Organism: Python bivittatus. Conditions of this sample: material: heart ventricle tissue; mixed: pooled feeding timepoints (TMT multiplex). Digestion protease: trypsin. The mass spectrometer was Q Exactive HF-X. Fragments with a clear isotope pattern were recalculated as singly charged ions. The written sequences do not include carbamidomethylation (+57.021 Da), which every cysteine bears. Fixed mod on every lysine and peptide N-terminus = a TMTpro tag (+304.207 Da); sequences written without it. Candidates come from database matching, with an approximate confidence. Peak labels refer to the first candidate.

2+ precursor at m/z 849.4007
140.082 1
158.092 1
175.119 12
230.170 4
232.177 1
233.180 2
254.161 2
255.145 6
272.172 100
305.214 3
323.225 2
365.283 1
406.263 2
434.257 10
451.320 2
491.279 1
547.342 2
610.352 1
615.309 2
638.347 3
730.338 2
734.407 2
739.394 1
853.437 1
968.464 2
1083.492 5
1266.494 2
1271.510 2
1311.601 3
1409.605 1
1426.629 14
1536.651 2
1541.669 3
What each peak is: 175.12 is y1 +R, 272.17 is y2 +P, 615.31 is y5 +LDD, 730.34 is y6 +D, 434.26 is b1 +E, 491.28 is b2 +G, 638.35 is b3 +F, 739.39 is b4 +T, 853.44 is b5 +N, 968.46 is b6 +D, 1083.49 is b7 +D, 1311.60 is b9 +LD, 1426.63 is b10 +D, 158.09 is y1-NH3, 254.16 is y2-H2O, 255.15 is y2-NH3, 1409.61 is b10-NH3, 406.26 is a1, 610.35 is a3, 305.21 is whole tag
Best candidate: EGFTNDDLDDPR
Match confidence: confident, 99%
Calculated mass: 1696.7865 Da; Error: +0.2 ppm; Share of listed intensity explained: 87%; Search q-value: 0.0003; Protein: Alpha-2-macroglobulin receptor-associated protein (LRPAP1, A0A9F2RE08); Neutral mass: 1696.787 Da; Residues whose order the peaks leave open: L8-D9